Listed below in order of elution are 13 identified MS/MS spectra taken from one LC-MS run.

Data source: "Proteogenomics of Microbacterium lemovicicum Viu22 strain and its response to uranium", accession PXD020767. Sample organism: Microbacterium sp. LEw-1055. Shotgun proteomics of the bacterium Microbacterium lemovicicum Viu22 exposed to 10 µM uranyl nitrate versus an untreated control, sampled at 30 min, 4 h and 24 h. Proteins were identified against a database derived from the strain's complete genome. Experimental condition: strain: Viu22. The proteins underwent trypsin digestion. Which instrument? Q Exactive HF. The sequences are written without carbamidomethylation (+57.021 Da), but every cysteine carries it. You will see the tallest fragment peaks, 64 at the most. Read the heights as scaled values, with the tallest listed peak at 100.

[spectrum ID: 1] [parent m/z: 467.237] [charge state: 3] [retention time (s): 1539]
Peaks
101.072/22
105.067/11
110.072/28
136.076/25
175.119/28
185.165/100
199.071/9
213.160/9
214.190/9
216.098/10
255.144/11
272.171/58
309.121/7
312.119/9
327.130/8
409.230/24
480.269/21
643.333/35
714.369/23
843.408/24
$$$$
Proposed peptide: LVESQEAYAHPR
Confidence: very high, 99%
What each peak is:
Q immonium	101.072
H immonium	110.072
Y immonium	136.076
y1	175.119
a2	185.165
b2	213.160
int SQ	216.098
y2-NH3	255.144
y2	272.171
y3	409.230
y4	480.269
y5	643.333
y6	714.369
y7	843.408

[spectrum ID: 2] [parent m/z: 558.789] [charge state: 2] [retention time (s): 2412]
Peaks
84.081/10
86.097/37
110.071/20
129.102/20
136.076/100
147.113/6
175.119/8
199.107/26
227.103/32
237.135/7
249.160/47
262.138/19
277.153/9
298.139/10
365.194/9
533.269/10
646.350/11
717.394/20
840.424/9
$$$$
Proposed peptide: YINIHVDDK
Confidence: high, 90%
What each peak is:
K-NH3 immonium	84.081
L/I immonium	86.097
H immonium	110.071
y1-H2O	129.102
Y immonium	136.076
y1	147.113
int HV	237.135
a2	249.160
y2	262.138
b2	277.153
int NIH	365.194
y7	840.424

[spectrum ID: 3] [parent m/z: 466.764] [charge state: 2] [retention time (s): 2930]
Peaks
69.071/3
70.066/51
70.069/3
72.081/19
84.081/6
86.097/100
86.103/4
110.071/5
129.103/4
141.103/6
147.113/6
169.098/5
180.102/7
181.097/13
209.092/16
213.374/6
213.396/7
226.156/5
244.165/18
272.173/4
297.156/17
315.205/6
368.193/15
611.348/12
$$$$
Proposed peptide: [Gln->pyro-Glu]-QPIPAQAPK
Confidence: very high, 99%
What each peak is:
P immonium	70.066
K-NH3 immonium	84.081
L/I immonium	86.097
y1-H2O	129.103
int PA-CO	141.103
y1	147.113
int PA	169.098
a2	181.097
b2	209.092
y2-H2O	226.156
y2	244.165
int PAQ	297.156
y3	315.205
int PAQA	368.193
y6	611.348

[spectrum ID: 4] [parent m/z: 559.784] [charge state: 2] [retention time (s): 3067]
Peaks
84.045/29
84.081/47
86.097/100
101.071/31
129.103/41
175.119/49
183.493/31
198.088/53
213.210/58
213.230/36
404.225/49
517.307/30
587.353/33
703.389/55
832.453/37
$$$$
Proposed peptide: GTGAEWIAGTR
Confidence: high, 90%
What each peak is:
E-H2O immonium	84.045
L/I immonium	86.097
y1	175.119
b3-H2O	198.088
y4	404.225
y5	517.307
y6	703.389

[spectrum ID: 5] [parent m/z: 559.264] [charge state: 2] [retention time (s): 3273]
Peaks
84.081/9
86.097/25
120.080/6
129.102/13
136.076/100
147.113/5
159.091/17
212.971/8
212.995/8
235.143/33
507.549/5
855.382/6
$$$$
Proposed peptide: YVETYWEK
Confidence: high, 90%
What each peak is:
K-NH3 immonium	84.081
y1-H2O	129.102
Y immonium	136.076
y1	147.113
W immonium	159.091
a2	235.143
y6	855.382

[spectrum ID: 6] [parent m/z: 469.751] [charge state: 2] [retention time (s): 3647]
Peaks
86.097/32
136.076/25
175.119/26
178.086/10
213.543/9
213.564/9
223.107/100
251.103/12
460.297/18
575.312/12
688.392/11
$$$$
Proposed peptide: SYLDTLAR
Confidence: very high, 99%
What each peak is:
L/I immonium	86.097
Y immonium	136.076
y1	175.119
a2	223.107
b2	251.103
y4	460.297
y5	575.312
y6	688.392

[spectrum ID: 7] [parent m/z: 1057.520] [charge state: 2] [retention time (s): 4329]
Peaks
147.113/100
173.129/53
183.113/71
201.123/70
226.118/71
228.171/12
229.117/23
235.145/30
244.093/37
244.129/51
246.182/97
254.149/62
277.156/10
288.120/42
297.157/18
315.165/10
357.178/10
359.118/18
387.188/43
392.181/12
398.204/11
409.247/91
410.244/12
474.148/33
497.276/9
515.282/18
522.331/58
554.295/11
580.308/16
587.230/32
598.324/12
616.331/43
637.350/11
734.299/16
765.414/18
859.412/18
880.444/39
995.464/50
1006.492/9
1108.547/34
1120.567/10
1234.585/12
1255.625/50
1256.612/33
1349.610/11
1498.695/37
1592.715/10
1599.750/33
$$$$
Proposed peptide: VTADKTNEFLDDQDLYVK
Confidence: very high, 99%
What each peak is:
y1	147.113
a2	173.129
b2-H2O	183.113
b2	201.123
y2-H2O	228.171
int LD	229.117
int NE	244.093
int DK	244.129
y2	246.182
b3-H2O	254.149
int LY	277.156
int TAD	288.120
int ADK	315.165
int QDL	357.178
int DDQ	359.118
b4	387.188
int DLY	392.181
y3	409.247
int DDQD	474.148
b5-H2O	497.276
b5	515.282
y4	522.331
b6-H2O	598.324
b6	616.331
y5	637.350
y6	765.414
b8	859.412
y7	880.444
y8	995.464
b9	1006.492
y9	1108.547
b11	1234.585
y10	1255.625
b12	1349.610
y12	1498.695
b14	1592.715
y13	1599.750

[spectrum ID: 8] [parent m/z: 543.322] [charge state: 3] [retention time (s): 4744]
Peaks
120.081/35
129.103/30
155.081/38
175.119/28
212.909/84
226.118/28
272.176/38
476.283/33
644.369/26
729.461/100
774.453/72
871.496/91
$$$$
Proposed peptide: RSLLSSIPGAAVTSIR
Confidence: high, 90%
What each peak is:
int PG	155.081
y1	175.119
int PGA	226.118
y4	476.283
b6	644.369
y8	774.453
y9	871.496

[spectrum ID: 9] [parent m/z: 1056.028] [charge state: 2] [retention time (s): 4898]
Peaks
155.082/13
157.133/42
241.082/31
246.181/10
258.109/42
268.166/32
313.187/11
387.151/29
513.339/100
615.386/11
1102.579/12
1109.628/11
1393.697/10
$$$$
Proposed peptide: ALQEEFGYANVM[Oxidation]QTPGLVK
Confidence: high, 90%
What each peak is:
int PG	155.082
a2	157.133
y2	246.181
int QE	258.109
int PGL	268.166
b3	313.187
int QEE	387.151
y5	513.339
y11-CH4SO	1109.628

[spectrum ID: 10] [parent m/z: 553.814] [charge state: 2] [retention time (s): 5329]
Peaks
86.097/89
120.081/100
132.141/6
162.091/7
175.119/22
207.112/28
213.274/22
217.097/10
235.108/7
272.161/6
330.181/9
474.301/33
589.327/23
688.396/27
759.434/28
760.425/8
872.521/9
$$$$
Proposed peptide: FSLAVDSVLR
Confidence: very high, 99%
What each peak is:
L/I immonium	86.097
F immonium	120.081
y1	175.119
a2	207.112
b2-H2O	217.097
b2	235.108
int SLA	272.161
b3-H2O	330.181
y4	474.301
y5	589.327
y6	688.396
y7	759.434
y8	872.521

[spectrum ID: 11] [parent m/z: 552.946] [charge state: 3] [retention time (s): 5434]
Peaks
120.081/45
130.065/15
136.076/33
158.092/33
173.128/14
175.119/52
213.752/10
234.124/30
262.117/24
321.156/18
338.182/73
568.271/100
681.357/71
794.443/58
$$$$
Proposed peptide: NFENSTAVLLTEYR
Confidence: high, 90%
What each peak is:
F immonium	120.081
Y immonium	136.076
y1-NH3	158.092
y1	175.119
a2	234.124
b2	262.117
y2-NH3	321.156
y2	338.182
y4	568.271
y5	681.357
y6	794.443

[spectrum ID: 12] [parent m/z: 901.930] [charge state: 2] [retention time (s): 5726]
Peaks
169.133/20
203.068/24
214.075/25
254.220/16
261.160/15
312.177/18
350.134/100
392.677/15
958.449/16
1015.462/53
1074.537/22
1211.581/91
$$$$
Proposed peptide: SDFLEPVGPSFWERH
Confidence: high, 90%
What each peak is:
b2	203.068
int FL	261.160
y2	312.177
b3	350.134
y7	958.449
y8	1015.462
y10	1211.581

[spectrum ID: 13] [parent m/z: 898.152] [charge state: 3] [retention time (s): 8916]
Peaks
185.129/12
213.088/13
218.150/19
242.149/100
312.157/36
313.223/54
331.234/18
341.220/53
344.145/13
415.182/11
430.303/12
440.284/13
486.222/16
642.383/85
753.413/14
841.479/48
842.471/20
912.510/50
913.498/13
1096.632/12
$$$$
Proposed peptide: GLAVVSDDGALIAAIDDALAAQPDVLAK
Confidence: high, 90%
What each peak is:
int LA	185.129
int PD	213.088
y2	218.150
b3	242.149
int PDV	312.157
y3-H2O	313.223
y3	331.234
b4	341.220
int IDD	344.145
int AIDD	415.182
y4	430.303
b5	440.284
y6	642.383
y7-NH3	753.413
y8	841.479
y9	912.510
y11	1096.632